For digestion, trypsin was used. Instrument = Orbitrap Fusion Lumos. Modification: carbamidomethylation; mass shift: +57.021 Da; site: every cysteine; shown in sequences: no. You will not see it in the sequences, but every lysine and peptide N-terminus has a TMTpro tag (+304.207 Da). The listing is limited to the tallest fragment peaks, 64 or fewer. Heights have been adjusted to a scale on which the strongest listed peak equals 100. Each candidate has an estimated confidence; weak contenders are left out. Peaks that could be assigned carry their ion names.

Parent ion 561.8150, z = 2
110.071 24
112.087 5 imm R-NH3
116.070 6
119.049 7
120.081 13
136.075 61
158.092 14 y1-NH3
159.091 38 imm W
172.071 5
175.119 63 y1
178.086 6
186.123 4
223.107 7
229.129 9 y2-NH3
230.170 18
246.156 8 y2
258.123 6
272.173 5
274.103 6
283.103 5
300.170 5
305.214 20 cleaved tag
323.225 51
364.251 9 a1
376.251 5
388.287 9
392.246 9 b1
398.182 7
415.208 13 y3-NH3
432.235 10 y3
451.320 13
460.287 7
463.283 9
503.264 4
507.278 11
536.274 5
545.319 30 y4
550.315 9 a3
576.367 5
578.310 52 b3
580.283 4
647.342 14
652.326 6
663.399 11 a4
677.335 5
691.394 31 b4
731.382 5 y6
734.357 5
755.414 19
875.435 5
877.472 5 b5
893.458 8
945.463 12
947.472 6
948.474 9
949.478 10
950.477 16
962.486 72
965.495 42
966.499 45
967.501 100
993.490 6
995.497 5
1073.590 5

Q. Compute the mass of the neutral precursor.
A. Using (m/z − 1.00728) × 2, the mass is 1121.615 Da.

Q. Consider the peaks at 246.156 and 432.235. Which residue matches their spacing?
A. The gap equals 186.079 and corresponds to tryptophan (W), which has a residue mass of 186.079.

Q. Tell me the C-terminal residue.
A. R = arginine.

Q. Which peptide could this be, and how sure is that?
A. {"SGEIWAR": "confident, 99%"}

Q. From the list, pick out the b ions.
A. b1, b3, b4 and b5.

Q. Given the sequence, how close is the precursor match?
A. The calculated value is m/z 561.8150, and the resulting error is 0.0 ppm.